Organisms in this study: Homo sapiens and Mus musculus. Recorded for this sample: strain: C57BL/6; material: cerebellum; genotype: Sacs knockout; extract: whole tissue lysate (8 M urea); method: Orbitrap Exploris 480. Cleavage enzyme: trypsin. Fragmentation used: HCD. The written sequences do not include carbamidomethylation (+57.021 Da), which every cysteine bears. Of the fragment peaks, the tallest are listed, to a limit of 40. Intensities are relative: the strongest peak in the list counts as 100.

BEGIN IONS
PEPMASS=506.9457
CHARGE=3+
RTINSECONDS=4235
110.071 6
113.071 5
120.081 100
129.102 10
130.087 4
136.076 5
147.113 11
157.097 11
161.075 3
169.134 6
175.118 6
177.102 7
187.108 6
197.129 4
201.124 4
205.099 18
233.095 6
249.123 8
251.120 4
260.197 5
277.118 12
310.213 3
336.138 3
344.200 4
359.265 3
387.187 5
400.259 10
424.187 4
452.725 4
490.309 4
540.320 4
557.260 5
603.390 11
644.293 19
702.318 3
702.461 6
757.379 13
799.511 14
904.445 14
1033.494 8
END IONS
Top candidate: TMTGLDTPVLMVIK (almost certain, 99%)
Calculated monoisotopic mass: 1517.8197 Da
Precursor error: -2.9 ppm
Measured neutral mass: 1517.815 Da
Ion assignments:
m/z 129.10: y1-H2O
m/z 130.09: y1-NH3
m/z 147.11: y1
m/z 205.10: a2
m/z 233.10: b2
m/z 260.20: y2
m/z 310.21: int(PVL)
m/z 344.20: int(VLM)
m/z 359.27: y3
m/z 387.19: int(TGLD)
m/z 400.26: y7++
m/z 490.31: y4
m/z 540.32: int(PVLMV)
m/z 603.39: y5
m/z 702.32: b7-H2O
m/z 702.46: y6
m/z 799.51: y7